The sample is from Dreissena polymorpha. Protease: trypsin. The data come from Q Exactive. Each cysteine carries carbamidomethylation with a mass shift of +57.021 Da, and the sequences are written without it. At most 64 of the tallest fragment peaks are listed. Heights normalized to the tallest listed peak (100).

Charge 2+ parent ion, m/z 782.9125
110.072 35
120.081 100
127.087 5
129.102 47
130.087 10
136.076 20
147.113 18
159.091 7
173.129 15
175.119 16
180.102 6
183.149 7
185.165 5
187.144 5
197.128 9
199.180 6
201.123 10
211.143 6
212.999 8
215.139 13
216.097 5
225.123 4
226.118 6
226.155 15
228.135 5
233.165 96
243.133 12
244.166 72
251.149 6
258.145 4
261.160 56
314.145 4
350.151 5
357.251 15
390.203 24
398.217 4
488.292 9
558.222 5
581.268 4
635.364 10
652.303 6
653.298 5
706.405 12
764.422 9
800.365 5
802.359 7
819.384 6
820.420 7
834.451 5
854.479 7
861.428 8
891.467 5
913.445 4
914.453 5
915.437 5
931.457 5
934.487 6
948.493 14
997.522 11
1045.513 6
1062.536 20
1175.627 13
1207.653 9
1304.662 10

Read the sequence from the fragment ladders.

Since the precursor at m/z 782.9125 has charge 2+, its neutral mass is 1563.810 Da.

y series | from C-terminus | start H2O + H+ (19.018):
y1 147.113: +128.095 = K
y2 244.166: +97.053 = P
y3 357.251: +113.085 = L/I
y4 488.292: +131.041 = M
y5 635.364: +147.072 = F
y6 706.405: +71.041 = A
y7 834.451: +128.046 = Q
y8 948.493: +114.042 = N
y9 1062.536: +114.043 = N
y10 1175.627: +113.091 = L/I
y11 1304.662: +129.035 = E
Final y -> MH+: 260.16 = a gap (could be F + L/I, in either order)

b ladder as read from the N-terminus, with a proton (1.007) as the base:
b2 261.160: +260.153 = a gap (could be F + L/I, in either order)
b3 390.203: +129.043 = E

Result: <gap 260.153>ELNNQAFMLPK, incomplete where a mass is shown. L stands for leucine or isoleucine, which have the same mass.

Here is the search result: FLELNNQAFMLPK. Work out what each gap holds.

FL accounts for the 260.153 gap (calc. 260.152).
Its calculated mass is 1563.812 Da, and the precursor gives 1563.810.

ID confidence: confident
Annotation:
120.081 → immonium F
129.102 → y1-H2O
130.087 → y1-NH3
147.113 → y1
183.149 → LP-CO internal
211.143 → LP internal
215.139 → LE-CO internal
225.123 → LE-H2O internal
226.155 → y2-H2O
228.135 → LN internal
233.165 → a2
243.133 → LE internal
244.166 → y2
261.160 → b2
314.145 → NQA internal
350.151 → AFM internal
357.251 → y3
390.203 → b3
488.292 → y4
635.364 → y5
706.405 → y6
834.451 → y7
913.445 → b8-NH3
931.457 → y8-NH3
948.493 → y8
1045.513 → y9-NH3
1062.536 → y9
1175.627 → y10
1304.662 → y11